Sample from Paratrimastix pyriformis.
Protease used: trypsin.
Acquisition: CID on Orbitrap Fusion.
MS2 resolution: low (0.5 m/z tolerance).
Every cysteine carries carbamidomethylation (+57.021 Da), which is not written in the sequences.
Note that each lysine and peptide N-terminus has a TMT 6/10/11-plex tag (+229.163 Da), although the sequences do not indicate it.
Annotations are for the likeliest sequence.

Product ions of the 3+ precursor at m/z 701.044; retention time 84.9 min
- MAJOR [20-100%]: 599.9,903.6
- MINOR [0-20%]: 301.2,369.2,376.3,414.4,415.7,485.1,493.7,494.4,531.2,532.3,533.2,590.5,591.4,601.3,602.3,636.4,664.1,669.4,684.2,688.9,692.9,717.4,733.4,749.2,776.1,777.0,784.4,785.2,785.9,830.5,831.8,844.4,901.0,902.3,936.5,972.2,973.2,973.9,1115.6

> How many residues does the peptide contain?
15 residues in total.

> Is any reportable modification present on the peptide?
No reportable modification.

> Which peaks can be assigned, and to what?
[(599.9, "y8^2+"), (903.6, "b7"), (493.7, "y6^2+"), (830.5, "y5"), (717.4, "b5"), (636.4, "y3"), (692.9, "y10^2+"), (1115.6, "b9"), (601.3, "y14^3+")]

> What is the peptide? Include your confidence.
1) ALGMDADPDRPPPYK (confidence 99%)

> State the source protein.
Ras-related protein Rab-1A (PAPYR_11699, A0ABQ8U363), residues 164 to 178.